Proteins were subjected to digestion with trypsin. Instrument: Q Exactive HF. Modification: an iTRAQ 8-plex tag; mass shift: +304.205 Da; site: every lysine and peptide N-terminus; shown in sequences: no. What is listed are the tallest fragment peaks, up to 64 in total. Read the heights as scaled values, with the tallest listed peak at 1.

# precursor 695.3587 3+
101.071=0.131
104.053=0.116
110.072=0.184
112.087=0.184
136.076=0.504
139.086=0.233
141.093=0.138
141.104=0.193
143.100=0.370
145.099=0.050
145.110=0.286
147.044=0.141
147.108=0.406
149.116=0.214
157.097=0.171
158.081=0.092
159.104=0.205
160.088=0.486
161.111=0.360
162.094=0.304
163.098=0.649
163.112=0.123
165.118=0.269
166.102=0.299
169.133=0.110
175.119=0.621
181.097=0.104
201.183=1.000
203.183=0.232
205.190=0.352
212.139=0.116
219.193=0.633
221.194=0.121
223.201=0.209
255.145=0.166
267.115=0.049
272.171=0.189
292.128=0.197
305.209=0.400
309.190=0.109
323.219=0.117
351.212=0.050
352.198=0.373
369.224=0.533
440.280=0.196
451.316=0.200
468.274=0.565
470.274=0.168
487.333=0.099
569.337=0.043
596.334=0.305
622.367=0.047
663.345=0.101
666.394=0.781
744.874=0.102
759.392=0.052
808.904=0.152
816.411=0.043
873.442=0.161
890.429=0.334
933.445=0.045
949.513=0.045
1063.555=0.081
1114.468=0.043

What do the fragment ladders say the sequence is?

Precursor at m/z 695.3587 and 3+, hence neutral mass 2083.054 Da.

y-ion series, C-terminus onward, starting at 19.018 (water plus a proton):
y1 175.119: +156.101 = R
y2 272.171: +97.052 = P
y3 369.224: +97.053 = P
y4 470.274: +101.050 = T
y5 569.337: +99.063 = V
y6 666.394: +97.057 = P
Gap between the last y ion and the whole peptide (MH+): 1417.67 = a gap of unknown composition

Here is the b series, read from the N-terminus and starting from a proton (1.007):
b1 468.274: +467.267 = Y with the terminal +304.21
b2 596.334: +128.060 = Q
b3 759.392: +163.058 = Y
b4 816.411: +57.019 = G
b5 873.442: +57.031 = G

Joining the ladders at b 873.442 and y 666.394: 545.23 = a gap of unknown composition

Reading, N- to C-terminus: YQYGG<gap 545.23>PVTPPR (unresolved stretches are given as masses).

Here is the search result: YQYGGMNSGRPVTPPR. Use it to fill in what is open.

545.23: MNSGR, 545.238 by calculation
Its calculated mass is 2083.058 Da, and the precursor gives 2083.054.

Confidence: 99%
Ion assignments:
y1: 175.119
y2: 272.171
y3: 369.224
y4: 470.274
y5: 569.337
y6: 666.394
y13^2+: 663.345
y14^2+: 744.874
y15^2+: 808.904
b1: 468.274
b2: 596.334
b3: 759.392
b4: 816.411
b5: 873.442
y2-NH3: 255.145
y3-H2O: 351.212
y3-NH3: 352.198
y9-NH3: 949.513
y10-NH3: 1063.555
a1: 440.280
Q immonium: 101.071
M immonium: 104.053
R-NH3 immonium: 112.087
Y immonium: 136.076